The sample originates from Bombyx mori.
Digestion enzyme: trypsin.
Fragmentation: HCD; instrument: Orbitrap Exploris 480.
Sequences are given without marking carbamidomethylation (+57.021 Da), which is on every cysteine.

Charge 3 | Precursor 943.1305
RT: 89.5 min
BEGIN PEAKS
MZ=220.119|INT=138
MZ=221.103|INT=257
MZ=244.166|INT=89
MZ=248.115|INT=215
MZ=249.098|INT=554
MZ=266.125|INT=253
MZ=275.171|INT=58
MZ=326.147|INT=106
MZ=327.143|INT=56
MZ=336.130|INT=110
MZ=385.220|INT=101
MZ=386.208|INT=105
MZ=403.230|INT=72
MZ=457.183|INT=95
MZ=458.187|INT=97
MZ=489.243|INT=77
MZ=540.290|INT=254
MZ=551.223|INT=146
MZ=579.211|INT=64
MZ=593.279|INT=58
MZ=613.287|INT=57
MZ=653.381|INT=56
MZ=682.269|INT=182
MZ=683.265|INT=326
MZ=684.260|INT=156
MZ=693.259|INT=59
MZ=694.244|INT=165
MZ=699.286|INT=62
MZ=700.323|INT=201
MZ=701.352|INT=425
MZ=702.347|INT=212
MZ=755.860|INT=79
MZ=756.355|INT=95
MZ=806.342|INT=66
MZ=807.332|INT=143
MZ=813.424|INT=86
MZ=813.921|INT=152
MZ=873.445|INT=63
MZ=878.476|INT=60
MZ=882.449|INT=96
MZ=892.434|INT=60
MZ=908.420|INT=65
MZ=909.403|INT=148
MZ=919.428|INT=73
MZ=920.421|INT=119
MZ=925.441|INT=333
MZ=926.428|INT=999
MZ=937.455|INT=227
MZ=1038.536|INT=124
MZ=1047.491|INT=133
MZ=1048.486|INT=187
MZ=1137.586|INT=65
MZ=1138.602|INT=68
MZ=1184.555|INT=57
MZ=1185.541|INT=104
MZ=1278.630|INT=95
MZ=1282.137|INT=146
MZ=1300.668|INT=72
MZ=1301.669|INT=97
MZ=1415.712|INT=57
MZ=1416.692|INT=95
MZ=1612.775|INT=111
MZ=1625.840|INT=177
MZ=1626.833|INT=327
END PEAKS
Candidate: QHSQDDIIQHPLDYVEQQIHQQK 99%
Mods: none
Calculated mass: 2826.3685 Da
Explained intensity: 48%
Backbone bonds with an ion: 11 of 22
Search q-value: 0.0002
Fragment assignments: b2-H2O at 248.115 | b2-NH3 at 249.098 | b2 at 266.125 | y2 at 275.171 | b3-NH3 at 336.130 | y3-H2O at 385.220 | y3-NH3 at 386.208 | y3 at 403.230 | y4 at 540.290 | b5-NH3 at 579.211 | b10-NH3²⁺ at 593.279 | y5 at 653.381 | b6-H2O at 693.259 | b6-NH3 at 694.244 | b13-NH3²⁺ at 755.860 | b13-NH3²⁺ isotope at 756.355 | b7-H2O at 806.342 | b7-NH3 at 807.332 | y13²⁺ at 813.424 | y13²⁺ isotope at 813.921 | y14-NH3²⁺ at 873.445 | b8-H2O at 919.428 | b8-NH3 at 920.421 | b8 at 937.455 | y8 at 1038.536 | b9-H2O at 1047.491 | b9-NH3 at 1048.486 | y9 at 1137.586 | b10-H2O at 1184.555 | b10-NH3 at 1185.541 | y10 at 1300.668 | y10 isotope at 1301.669 | y11 at 1415.712 | y13 at 1625.840 | y13 isotope at 1626.833